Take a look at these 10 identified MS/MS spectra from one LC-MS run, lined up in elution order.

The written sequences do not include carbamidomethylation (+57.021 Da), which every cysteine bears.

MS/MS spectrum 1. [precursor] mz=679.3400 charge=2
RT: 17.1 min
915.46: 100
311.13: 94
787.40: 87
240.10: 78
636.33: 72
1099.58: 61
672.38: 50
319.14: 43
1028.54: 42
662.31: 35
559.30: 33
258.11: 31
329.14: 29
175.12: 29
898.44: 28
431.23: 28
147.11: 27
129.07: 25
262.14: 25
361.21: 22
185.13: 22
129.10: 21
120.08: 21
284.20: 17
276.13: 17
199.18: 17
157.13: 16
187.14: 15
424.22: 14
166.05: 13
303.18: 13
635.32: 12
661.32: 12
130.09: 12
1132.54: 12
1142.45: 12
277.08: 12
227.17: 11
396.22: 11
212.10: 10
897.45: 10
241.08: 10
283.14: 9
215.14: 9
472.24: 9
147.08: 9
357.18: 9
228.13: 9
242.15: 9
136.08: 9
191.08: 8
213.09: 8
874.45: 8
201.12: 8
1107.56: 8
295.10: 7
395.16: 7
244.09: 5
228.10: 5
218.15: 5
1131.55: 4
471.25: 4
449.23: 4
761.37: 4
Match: EQALQDLQQQR picked at isotope +1, 90%
Fragment ions:
  175.12 y1 +R
  303.18 y2 +Q
  431.23 y3 +Q
  559.30 y4 +Q
  672.38 y5 +L
  787.40 y6 +D
  915.46 y7 +Q
  1028.54 y8 +L
  1099.58 y9 +A
  258.11 b2 +EQ
  329.14 b3 +A
  897.45 y7-H2O
  898.44 y7-NH3
  449.23 y7-H2O++
  240.10 b2-H2O
  241.08 b2-NH3
  311.13 b3-H2O
  424.22 b4-H2O
  157.13 internal-AL-CO
  185.13 internal-AL
  242.15 internal-LQ
  244.09 internal-QD
  357.18 internal-LQD

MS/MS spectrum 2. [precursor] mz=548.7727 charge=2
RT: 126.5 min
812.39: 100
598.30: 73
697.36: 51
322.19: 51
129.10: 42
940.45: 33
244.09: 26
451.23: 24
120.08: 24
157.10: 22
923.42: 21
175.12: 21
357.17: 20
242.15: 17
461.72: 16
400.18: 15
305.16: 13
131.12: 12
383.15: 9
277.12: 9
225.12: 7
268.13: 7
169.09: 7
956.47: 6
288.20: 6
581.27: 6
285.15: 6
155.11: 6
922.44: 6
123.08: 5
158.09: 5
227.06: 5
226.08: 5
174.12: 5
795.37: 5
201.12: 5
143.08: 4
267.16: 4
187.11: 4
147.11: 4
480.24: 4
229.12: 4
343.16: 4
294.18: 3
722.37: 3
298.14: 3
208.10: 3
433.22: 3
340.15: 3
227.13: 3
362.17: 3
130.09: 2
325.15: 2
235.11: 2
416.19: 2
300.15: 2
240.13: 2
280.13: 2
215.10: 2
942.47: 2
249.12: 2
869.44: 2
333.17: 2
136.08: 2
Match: (carb)-LQDVFEFR, 99%
Fragment ions:
  175.12 y1 +R
  322.19 y2 +F
  451.23 y3 +E
  598.30 y4 +F
  697.36 y5 +V
  812.39 y6 +D
  940.45 y7 +Q
  157.10 b1 +(carb)-L
  285.15 b2 +Q
  400.18 b3 +D
  158.09 y1-NH3
  305.16 y2-NH3
  433.22 y3-H2O
  581.27 y4-NH3
  795.37 y6-NH3
  923.42 y7-NH3
  461.72 y7-H2O++
  268.13 b2-NH3
  383.15 b3-NH3
  129.10 a1
  187.11 internal-DV-CO
  215.10 internal-DV
  244.09 internal-QD
  249.12 internal-FE-CO
  277.12 internal-FE
  343.16 internal-QDV
  362.17 internal-DVF
  120.08 immonium F

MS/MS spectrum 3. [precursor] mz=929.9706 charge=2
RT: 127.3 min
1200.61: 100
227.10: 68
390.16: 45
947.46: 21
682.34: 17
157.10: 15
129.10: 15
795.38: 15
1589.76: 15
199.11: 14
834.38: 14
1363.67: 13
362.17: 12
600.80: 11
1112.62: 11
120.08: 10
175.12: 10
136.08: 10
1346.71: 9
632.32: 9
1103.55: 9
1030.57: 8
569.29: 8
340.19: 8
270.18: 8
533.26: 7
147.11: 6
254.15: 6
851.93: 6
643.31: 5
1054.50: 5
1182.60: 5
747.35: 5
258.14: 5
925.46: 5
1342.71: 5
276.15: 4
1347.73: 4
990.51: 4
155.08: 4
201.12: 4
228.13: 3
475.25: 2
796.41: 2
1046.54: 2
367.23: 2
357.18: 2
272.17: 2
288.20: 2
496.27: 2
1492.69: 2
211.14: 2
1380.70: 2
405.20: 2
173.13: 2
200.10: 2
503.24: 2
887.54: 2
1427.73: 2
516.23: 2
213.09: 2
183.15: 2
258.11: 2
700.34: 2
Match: (carb)-LLPEYPGVLSDVQEEK, 99%
Fragment ions:
  147.11 y1 +K
  276.15 y2 +E
  405.20 y3 +E
  533.26 y4 +Q
  632.32 y5 +V
  747.35 y6 +D
  834.38 y7 +S
  947.46 y8 +L
  1046.54 y9 +V
  1103.55 y10 +G
  1200.61 y11 +P
  600.80 y11++
  1363.67 y12 +Y
  682.34 y12++
  1589.76 y14 +PE
  795.38 y14++
  851.93 y15++ +L
  157.10 b1 +(carb)-L
  270.18 b2 +L
  367.23 b3 +P
  496.27 b4 +E
  258.14 y2-H2O
  516.23 y4-NH3
  1182.60 y11-H2O
  129.10 a1
  155.08 internal-PG
  173.13 internal-LS-CO
  183.15 internal-LP-CO
  199.11 internal-PE-CO
  201.12 internal-LS
  211.14 internal-LP
  227.10 internal-PE
  228.13 internal-VQ
  254.15 internal-PGV
  258.11 internal-QE
  340.19 internal-LPE
  357.18 internal-VQE
  390.16 internal-PEY
  569.29 internal-PGVLSD
  643.31 internal-PEYPGV
  136.08 immonium Y

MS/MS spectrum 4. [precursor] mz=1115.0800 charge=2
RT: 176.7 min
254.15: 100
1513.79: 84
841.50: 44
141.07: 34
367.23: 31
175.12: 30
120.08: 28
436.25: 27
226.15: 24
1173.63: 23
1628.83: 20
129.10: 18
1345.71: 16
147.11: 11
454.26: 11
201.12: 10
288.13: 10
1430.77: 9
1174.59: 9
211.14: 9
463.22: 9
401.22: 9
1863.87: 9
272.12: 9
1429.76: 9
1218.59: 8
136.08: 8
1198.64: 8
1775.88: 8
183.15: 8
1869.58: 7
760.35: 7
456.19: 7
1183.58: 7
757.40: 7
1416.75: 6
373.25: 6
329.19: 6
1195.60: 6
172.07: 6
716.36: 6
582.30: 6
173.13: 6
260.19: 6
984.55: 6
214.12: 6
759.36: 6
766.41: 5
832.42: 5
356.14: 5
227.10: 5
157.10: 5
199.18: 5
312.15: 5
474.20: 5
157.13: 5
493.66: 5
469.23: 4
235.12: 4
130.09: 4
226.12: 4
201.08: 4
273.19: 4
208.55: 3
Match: (carb)-PLLSFDPAFDELPHYALLK, 99%
Fragment ions:
  147.11 y1 +K
  260.19 y2 +L
  841.50 y7
  1198.64 y10 +DEL
  1345.71 y11 +F
  1416.75 y12 +A
  1513.79 y13 +P
  757.40 y13++
  1628.83 y14 +D
  1775.88 y15 +F
  141.07 b1 +(carb)-P
  254.15 b2 +L
  367.23 b3 +L
  454.26 b4 +S
  716.36 b6 +FD
  129.10 y1-H2O
  130.09 y1-NH3
  436.25 b4-H2O
  226.15 a2
  173.13 internal-LS-CO
  183.15 internal-LP-CO
  201.12 internal-LS
  211.14 internal-LP
  235.12 internal-PH
  463.22 internal-LSFD
  582.30 internal-PHYAL
  120.08 immonium F
  136.08 immonium Y

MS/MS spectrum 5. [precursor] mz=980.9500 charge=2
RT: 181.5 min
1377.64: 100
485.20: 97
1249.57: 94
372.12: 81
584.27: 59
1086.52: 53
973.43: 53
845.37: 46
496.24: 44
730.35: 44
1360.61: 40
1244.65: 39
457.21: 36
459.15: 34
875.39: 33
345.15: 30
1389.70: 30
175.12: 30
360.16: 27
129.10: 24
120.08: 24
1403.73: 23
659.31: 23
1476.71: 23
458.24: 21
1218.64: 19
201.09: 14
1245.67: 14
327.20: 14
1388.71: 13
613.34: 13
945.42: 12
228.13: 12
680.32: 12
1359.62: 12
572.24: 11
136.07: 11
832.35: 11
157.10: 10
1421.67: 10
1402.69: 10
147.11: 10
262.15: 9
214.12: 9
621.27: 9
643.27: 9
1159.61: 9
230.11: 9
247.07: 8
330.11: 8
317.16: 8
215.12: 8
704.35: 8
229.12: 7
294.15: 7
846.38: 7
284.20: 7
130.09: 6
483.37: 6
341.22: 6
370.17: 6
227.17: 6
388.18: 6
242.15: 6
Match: (pyro)-QEMLVQYLQDAYSFSR, 90%
Fragment ions:
  175.12 y1 +R
  262.15 y2 +S
  496.24 y4 +SF
  659.31 y5 +Y
  730.35 y6 +A
  845.37 y7 +D
  973.43 y8 +Q
  1086.52 y9 +L
  1249.57 y10 +Y
  1377.64 y11 +Q
  1476.71 y12 +V
  372.12 b3 +(pyro)-QEM
  485.20 b4 +L
  584.27 b5 +V
  875.39 b7 +QY
  1359.62 y11-H2O
  1360.61 y11-NH3
  680.32 y11-H2O++
  457.21 a4
  228.13 internal-VQ
  242.15 internal-LQ
  341.22 internal-LVQ
  120.08 immonium F
  136.07 immonium Y

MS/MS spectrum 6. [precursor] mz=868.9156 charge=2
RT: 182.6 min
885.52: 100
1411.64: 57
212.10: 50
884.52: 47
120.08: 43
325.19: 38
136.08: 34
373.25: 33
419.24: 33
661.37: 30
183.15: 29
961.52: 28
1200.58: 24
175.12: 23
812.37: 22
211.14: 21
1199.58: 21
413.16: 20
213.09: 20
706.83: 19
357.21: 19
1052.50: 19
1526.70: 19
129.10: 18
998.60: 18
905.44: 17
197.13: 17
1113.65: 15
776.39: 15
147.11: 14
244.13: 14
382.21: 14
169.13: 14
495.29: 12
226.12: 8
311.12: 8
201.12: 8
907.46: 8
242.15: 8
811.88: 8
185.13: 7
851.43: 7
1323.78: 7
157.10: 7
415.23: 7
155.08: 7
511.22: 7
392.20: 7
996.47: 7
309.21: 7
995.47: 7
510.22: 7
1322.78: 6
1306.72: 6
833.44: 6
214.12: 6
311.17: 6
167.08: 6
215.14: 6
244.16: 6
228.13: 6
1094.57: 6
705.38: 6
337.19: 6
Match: IPNPDFFEDLEPFR picked at isotope +1, 90%
Fragment ions:
  175.12 y1 +R
  419.24 y3 +PF
  661.37 y5 +LE
  776.39 y6 +D
  905.44 y7 +E
  1052.50 y8 +F
  1199.58 y9 +F
  1411.64 y11 +PD
  811.88 y13++ +PN
  211.14 b2 +IP
  325.19 b3 +N
  183.15 a2
  120.08 immonium F
  812.37 y13++ 13C
  1200.58 y9 13C

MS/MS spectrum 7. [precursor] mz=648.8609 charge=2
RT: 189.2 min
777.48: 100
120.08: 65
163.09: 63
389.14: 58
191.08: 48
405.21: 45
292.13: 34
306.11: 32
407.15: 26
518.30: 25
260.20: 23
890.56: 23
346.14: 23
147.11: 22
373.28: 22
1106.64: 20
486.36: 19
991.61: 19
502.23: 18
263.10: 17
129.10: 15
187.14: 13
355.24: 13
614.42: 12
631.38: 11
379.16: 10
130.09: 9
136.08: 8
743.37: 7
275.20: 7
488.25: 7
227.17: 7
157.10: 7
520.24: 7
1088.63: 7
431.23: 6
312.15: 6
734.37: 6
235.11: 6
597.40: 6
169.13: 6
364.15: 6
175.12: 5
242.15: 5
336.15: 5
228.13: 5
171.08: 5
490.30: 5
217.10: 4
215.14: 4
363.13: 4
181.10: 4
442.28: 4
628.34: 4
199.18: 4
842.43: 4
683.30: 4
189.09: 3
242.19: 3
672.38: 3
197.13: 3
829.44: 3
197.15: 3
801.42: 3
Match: (carb)-FDTIYQILLK, 99%
Fragment ions:
  147.11 y1 +K
  260.20 y2 +L
  373.28 y3 +L
  486.36 y4 +I
  614.42 y5 +Q
  777.48 y6 +Y
  890.56 y7 +I
  991.61 y8 +T
  1106.64 y9 +D
  191.08 b1 +(carb)-F
  306.11 b2 +D
  407.15 b3 +T
  520.24 b4 +I
  683.30 b5 +Y
  129.10 y1-H2O
  130.09 y1-NH3
  242.19 y2-H2O
  597.40 y5-NH3
  1088.63 y9-H2O
  389.14 b3-H2O
  502.23 b4-H2O
  163.09 a1
  379.16 a3
  187.14 internal-TI-CO
  197.13 internal-TI-H2O
  199.18 internal-IL-CO
  215.14 internal-TI
  227.17 internal-IL
  242.15 internal-QI
  292.13 internal-YQ
  405.21 internal-IYQ
  518.30 internal-IYQI
  120.08 immonium F
  136.08 immonium Y

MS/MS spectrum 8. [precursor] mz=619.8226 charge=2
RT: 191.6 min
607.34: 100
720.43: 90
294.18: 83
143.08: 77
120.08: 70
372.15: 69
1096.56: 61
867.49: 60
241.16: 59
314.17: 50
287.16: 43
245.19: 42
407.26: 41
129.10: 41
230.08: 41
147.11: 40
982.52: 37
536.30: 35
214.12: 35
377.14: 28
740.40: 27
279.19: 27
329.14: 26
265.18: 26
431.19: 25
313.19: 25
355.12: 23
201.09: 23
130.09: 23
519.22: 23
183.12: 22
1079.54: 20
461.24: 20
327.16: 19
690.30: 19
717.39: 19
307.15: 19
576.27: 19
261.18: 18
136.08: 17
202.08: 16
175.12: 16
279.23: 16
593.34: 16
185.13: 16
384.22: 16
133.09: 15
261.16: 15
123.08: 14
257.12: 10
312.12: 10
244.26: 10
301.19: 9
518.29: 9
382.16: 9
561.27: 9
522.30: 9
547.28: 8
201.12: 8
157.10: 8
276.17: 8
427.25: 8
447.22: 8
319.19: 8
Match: (carb)-VNDFLAEIFK, 99%
Fragment ions:
  147.11 y1 +K
  294.18 y2 +F
  407.26 y3 +I
  536.30 y4 +E
  607.34 y5 +A
  720.43 y6 +L
  867.49 y7 +F
  982.52 y8 +D
  1096.56 y9 +N
  143.08 b1 +(carb)-V
  257.12 b2 +N
  372.15 b3 +D
  519.22 b4 +F
  129.10 y1-H2O
  130.09 y1-NH3
  276.17 y2-H2O
  518.29 y4-H2O
  1079.54 y9-NH3
  355.12 b3-NH3
  185.13 internal-LA
  201.09 internal-AE
  202.08 internal-ND-CO
  230.08 internal-ND
  261.16 internal-FL
  314.17 internal-LAE
  377.14 internal-NDF
  427.25 internal-LAEI
  447.22 internal-DFLA
  461.24 internal-FLAE
  120.08 immonium F

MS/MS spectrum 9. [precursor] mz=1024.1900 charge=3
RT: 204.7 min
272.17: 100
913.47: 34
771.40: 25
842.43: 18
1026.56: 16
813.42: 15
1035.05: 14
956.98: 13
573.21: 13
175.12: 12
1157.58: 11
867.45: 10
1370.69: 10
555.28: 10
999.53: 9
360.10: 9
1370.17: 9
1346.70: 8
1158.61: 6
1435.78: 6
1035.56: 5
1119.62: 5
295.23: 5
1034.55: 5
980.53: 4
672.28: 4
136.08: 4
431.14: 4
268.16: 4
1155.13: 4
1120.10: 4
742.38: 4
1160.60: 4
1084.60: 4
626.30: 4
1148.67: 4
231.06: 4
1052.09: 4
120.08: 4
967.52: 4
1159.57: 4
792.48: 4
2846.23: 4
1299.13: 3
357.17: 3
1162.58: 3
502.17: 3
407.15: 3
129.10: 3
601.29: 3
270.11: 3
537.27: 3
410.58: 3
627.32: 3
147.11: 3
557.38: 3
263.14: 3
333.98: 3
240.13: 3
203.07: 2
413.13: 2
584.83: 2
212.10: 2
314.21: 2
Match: ASEPGLAQLLVDQIYENAMIAAGLVDDPR picked at isotope +1, 90%
Fragment ions:
  175.12 y1 +R
  272.17 y2 +P
  601.29 y5 +VDD
  771.40 y7 +GL
  842.43 y8 +A
  913.47 y9 +A
  1026.56 y10 +I
  1157.58 y11 +M
  1158.61 y21++
  555.28 b6
  626.30 b7 +A
  867.45 b9 +QL
  980.53 b10 +L
  1435.78 b14
  270.11 b3-H2O
  537.27 b6-H2O
  203.07 internal-DD-CO
  231.06 internal-DD
  268.16 internal-PGL
  357.17 internal-DQI
  407.15 internal-YEN
  136.08 immonium Y

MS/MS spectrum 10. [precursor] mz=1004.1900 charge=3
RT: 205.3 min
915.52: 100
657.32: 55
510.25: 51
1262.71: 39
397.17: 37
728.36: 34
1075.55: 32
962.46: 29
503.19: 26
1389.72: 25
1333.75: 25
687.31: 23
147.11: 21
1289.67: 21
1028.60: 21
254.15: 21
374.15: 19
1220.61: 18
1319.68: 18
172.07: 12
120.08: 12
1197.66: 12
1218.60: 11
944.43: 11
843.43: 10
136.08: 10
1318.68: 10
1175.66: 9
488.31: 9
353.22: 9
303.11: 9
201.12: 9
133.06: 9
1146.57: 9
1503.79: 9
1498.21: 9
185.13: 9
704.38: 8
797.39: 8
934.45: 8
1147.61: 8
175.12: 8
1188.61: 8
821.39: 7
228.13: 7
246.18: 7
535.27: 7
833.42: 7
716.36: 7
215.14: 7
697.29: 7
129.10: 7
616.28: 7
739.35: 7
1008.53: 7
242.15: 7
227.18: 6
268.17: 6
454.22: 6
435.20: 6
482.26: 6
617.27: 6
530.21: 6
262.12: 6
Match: ALTFAETSEPVVYSLITLLEEESEIVK, 90%
Fragment ions:
  147.11 y1 +K
  246.18 y2 +V
  488.31 y4 +EI
  704.38 y6 +ES
  833.42 y7 +E
  962.46 y8 +E
  1075.55 y9 +L
  1188.61 y10 +L
  1289.67 y11 +T
  185.13 b2 +AL
  1146.57 b11
  129.10 y1-H2O
  268.17 b3-H2O
  716.36 b7-H2O
  120.08 immonium F
  136.08 immonium Y

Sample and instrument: The specimen is from Homo sapiens. Recorded for this sample: run type: fraction series; strain: HEK293; material: cells; dose: 1 mg peptide; fraction: 01. Cleavage enzyme: trypsin. Method used for fragmentation: HCD.